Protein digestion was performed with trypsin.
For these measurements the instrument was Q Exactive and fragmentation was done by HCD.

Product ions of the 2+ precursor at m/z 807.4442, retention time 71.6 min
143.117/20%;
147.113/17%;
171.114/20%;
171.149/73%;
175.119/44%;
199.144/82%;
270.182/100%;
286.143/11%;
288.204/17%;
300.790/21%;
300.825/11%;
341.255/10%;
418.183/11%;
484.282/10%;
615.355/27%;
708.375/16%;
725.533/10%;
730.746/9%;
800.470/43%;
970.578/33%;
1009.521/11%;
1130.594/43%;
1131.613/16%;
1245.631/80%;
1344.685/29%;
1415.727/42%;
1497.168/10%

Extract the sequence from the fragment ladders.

The precursor sits at m/z 807.4442 with charge 2+, so the neutral mass is 1612.874 Da.

The y series goes from the C-terminus, and its starting value is water plus a proton (19.018):
y1 175.119: +156.101 = R
y2 288.204: +113.085 = L/I
y 615.355: +327.151 = a stretch that the mass alone does not identify
y 800.470: +185.115 = K(+57.02)
y 970.578: +170.108 = a gap consistent with A + V, or G + L/I
y 1130.594: +160.016 = C(+57.02)
y 1245.631: +115.037 = D
y 1344.685: +99.054 = V
y 1415.727: +71.042 = A
Remainder from the last y ion to MH+: 198.15 = a gap consistent with V + V

The b ladder begins at 1.007 (a proton) and is read from the N-terminus:
b2 199.144: +198.137 = a gap consistent with V + V
b3 270.182: +71.038 = A
b5 484.282: +214.100 = a gap consistent with D + V

Result: {198.137}AVDC[+57.0215]{170.108}K[+57.0215]{327.151}LR, incomplete where a mass is shown. Each L may be isoleucine.

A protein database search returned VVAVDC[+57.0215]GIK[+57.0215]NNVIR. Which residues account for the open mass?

VV accounts for the 198.137 gap (calc. 198.137).
GI accounts for the 170.108 gap (calc. 170.106).
NNV accounts for the 327.151 gap (calc. 327.154).
Whole peptide: calculated 1612.872 Da, measured 1612.874.

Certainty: very likely, 90%
Ions assigned: 270.182 is b3, 199.144 is b2, 1245.631 is y10, 171.149 is a2, 175.119 is y1, 800.470 is y6, 1130.594 is y9, 1415.727 is y12, 970.578 is y8, 1344.685 is y11, 615.355 is y5, 143.117 is internal VA-CO, 171.114 is internal VA, 288.204 is y2, 708.375 is y12²⁺, 484.282 is b5